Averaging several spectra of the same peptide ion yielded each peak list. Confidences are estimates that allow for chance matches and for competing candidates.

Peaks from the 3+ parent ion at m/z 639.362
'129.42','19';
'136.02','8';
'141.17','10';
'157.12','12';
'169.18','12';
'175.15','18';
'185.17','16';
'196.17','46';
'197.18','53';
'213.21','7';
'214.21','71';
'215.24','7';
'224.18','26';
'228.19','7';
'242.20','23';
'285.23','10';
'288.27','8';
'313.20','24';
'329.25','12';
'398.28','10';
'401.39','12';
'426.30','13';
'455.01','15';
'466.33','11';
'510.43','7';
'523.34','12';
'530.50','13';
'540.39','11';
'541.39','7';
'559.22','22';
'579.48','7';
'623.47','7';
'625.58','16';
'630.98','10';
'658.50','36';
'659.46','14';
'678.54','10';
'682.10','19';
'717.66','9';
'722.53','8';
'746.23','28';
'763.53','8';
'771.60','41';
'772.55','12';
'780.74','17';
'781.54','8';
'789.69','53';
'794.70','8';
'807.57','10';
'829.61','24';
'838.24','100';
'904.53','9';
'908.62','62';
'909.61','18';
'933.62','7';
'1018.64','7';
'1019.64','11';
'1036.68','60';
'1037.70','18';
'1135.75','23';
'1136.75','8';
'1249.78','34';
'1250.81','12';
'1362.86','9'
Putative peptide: QLPSGALNVQHIQEIIR [confident, 99%]
PTMs: none | Molecular formula: C84H142N26O25 | Calculated mass: 1915.0639 Da | Share of listed intensity explained: 68% | Bond coverage: 15 of 16
Assignments:
'129.42','19' (unknown);
'136.02','8' (unknown);
'141.17','10' (unknown);
'157.12','12' (y_1-H2O);
'169.18','12' (unknown);
'175.15','18' (y_1);
'185.17','16' (unknown);
'196.17','46' (unknown);
'197.18','53' (unknown);
'213.21','7' (unknown);
'214.21','71' (a_2);
'215.24','7' (unknown);
'224.18','26' (b_2-H2O);
'228.19','7' (unknown);
'242.20','23' (b_2);
'285.23','10' (unknown);
'288.27','8' (y_2);
'313.20','24' (unknown);
'329.25','12' (unknown);
'398.28','10' (a_4);
'401.39','12' (y_3);
'426.30','13' (b_4);
'455.01','15' (y_7++ or y_11+++);
'466.33','11' (b_5-NH3);
'510.43','7' (unknown);
'523.34','12' (unknown);
'530.50','13' (y_4);
'540.39','11' (unknown);
'541.39','7' (unknown);
'559.22','22' (unknown);
'579.48','7' (unknown);
'623.47','7' (unknown);
'625.58','16' (y_10++);
'630.98','10' (unknown);
'658.50','36' (y_5);
'659.46','14' (y_5 iso1);
'678.54','10' (unknown);
'682.10','19' (y_11++);
'717.66','9' (y_12++);
'722.53','8' (unknown);
'746.23','28' (y_13++);
'763.53','8' (b_8-H2O);
'771.60','41' (y_6);
'772.55','12' (y_6 iso1);
'780.74','17' (y_14-H2O++);
'781.54','8' (unknown);
'789.69','53' (y_14++);
'794.70','8' (unknown);
'807.57','10' (unknown);
'829.61','24' (unknown);
'838.24','100' (y_15++);
'904.53','9' (unknown);
'908.62','62' (y_7);
'909.61','18' (y_7 iso1);
'933.62','7' (unknown);
'1018.64','7' (y_8-H2O);
'1019.64','11' (y_8-NH3);
'1036.68','60' (y_8);
'1037.70','18' (y_8 iso1);
'1135.75','23' (y_9);
'1136.75','8' (y_9 iso1);
'1249.78','34' (y_10);
'1250.81','12' (y_10 iso1);
'1362.86','9' (y_11)

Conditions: Sample organism: Zea mays. The peptide ions were fragmented by HCD. Fragments were measured at unit resolution, so match them within 0.5 m/z.